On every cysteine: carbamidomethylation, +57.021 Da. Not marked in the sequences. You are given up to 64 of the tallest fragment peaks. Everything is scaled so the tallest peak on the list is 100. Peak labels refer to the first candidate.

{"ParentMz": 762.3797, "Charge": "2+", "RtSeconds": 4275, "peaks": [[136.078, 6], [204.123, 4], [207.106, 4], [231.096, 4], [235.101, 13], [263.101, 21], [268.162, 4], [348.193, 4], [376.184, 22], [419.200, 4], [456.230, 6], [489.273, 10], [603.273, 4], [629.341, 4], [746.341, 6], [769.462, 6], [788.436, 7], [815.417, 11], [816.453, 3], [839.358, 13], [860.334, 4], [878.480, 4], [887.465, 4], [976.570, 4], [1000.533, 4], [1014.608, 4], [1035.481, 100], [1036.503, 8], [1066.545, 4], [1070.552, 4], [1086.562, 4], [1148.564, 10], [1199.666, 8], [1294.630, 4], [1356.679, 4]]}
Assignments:
839.358: y6
1035.481: y8
1148.564: y9
263.101: b2
376.184: b3
348.193: a3
268.162: int(PVA)
746.341: int(PVAWYE)
Peptide: DFLIPVAWYEDR
ID confidence: 90%
Modifications: none | Elemental formula: C73H102N16O20 | Mass error: -0.5 ppm | Taxon: Mus musculus | Stretches of unproven order: D1-F2, P5-V6, A7-R12

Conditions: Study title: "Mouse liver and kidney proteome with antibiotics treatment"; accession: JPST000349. The specimen is from Mus musculus. Enzyme used for proteolysis: trypsin. The instrument used was TripleTOF 5600.